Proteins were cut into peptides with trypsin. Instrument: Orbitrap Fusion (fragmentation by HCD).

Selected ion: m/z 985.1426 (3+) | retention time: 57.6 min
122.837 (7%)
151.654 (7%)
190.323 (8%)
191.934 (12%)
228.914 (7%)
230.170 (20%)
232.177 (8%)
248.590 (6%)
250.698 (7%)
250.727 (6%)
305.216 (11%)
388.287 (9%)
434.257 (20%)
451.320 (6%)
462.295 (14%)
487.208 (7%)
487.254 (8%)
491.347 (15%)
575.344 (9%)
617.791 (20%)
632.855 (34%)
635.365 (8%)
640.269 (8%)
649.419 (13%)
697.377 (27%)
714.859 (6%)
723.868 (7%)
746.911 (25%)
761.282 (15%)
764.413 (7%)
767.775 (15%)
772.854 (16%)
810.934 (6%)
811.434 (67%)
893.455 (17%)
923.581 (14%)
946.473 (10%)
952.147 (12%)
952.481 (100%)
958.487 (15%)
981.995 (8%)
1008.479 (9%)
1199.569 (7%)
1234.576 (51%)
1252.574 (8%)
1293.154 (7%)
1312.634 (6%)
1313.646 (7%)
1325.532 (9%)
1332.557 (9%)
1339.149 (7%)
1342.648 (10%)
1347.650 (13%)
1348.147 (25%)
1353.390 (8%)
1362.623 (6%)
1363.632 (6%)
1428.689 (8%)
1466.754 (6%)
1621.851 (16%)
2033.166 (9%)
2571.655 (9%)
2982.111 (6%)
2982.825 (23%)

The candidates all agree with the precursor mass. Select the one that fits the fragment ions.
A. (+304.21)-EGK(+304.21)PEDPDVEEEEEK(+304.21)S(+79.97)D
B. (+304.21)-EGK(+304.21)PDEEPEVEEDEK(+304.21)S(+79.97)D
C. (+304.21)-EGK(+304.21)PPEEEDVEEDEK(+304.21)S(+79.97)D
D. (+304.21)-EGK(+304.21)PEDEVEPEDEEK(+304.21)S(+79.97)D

Option D. The b and y ions that match come to 6 for A, 5 for B, 3 for C and 11 for D.

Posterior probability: 99%
What each peak is: y(8) 1332.56, b(1) 434.26, b(3) 923.58, b(3) 2+ 462.30, b(5) 2+ 575.34, b(6) 2+ 632.86, b(7) 2+ 697.38, b(8) 2+ 746.91, b(9) 1621.85, b(9) 2+ 811.43, b(12) 2+ 982.00, y(3)-H3PO4 635.37, y(4)-H3PO4 764.41, y(5)-H3PO4 893.46, y(6)-H3PO4 1008.48, y(8)-H3PO4 1234.58, y(8)-H3PO4 2+ 617.79, y(9)-H3PO4 1363.63, precursor-H3PO4 3+ 952.48, whole tag 305.22